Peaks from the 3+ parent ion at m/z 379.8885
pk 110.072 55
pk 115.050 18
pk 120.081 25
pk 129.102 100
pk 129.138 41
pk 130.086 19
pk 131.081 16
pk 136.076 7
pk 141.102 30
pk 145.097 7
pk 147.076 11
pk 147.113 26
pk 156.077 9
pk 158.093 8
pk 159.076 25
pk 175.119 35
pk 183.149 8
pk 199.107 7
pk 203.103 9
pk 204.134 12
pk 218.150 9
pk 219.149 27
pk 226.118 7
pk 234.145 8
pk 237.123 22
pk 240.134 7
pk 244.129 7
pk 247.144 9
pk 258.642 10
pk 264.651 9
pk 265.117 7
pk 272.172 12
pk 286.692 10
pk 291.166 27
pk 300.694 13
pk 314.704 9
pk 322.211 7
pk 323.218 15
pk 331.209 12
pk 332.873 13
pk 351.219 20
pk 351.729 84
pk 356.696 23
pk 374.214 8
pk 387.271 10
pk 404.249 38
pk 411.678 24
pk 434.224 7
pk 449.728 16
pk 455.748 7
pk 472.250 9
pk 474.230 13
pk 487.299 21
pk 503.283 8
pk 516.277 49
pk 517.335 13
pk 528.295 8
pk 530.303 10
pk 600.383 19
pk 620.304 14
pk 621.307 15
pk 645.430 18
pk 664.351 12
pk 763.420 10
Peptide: KVFVGHHVSK
Assignment confidence: good
Other candidates: none close
Mods: none; Monoisotopic mass: 1136.6455 Da; Mass error: -1.6 ppm; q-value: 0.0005; Protein: Polyadenylate-binding protein (A0A0F7SJR2); Measured neutral mass: 1136.644 Da; Residues whose order the peaks leave open: K1-V2, G5-V8
Matched peaks: 147.11 (y1), 234.15 (y2), 664.35 (y6), 763.42 (y7), 455.75 (y8++), 129.10 (y1-H2O), 130.09 (y1-NH3), 374.21 (p-NH3+++), 110.07 (H immonium), 120.08 (F immonium)

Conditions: The sample material stems from Phaffia rhodozyma. Conditions of this sample: strain: CBS 6938; material: cells; time: 12 h culture; extract: K-ε-GG ubiquitin remnant peptide enrichment. The protease here was trypsin. Fragmentation by HCD; spectra measured on Q Exactive HF-X.